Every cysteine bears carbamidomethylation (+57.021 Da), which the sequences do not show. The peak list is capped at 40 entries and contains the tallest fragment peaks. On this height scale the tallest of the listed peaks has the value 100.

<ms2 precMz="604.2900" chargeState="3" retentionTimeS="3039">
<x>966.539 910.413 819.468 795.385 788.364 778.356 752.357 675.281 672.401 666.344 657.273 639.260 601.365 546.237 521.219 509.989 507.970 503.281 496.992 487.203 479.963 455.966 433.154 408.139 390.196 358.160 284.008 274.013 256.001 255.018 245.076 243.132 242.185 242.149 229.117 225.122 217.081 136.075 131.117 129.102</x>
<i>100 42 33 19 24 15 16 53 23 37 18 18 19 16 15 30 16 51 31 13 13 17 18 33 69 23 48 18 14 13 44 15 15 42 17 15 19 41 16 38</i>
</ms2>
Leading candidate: STDELEIIDEYIKEN [confident]
Chemical formula: C78H123N17O32
Precursor mass error: -2.1 ppm
Backbone bonds with an ion: 9 of 14
Protein match: Transcription factor RelB (RELB, Q01201)
Position in protein: 50-64
Species: Homo sapiens
Precursor neutral mass: 1809.848 Da
Residues whose order the peaks leave open: S1-E4, K13-N15
Peak labels: 136.075: Imm-Y; 245.076: y2-NH3; 358.160: int DEL; 390.196: y3; 408.139: int DEY; 433.154: b4; 487.203: int DELE; 503.281: y4; 521.219: int IDEY; 546.237: b5; 657.273: b6-H2O; 666.344: y5; 675.281: b6; 778.356: y6-NH3; 788.364: b7; 795.385: y6; 910.413: y7

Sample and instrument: Sample organism: Homo sapiens. The experiment used HCD for fragmentation.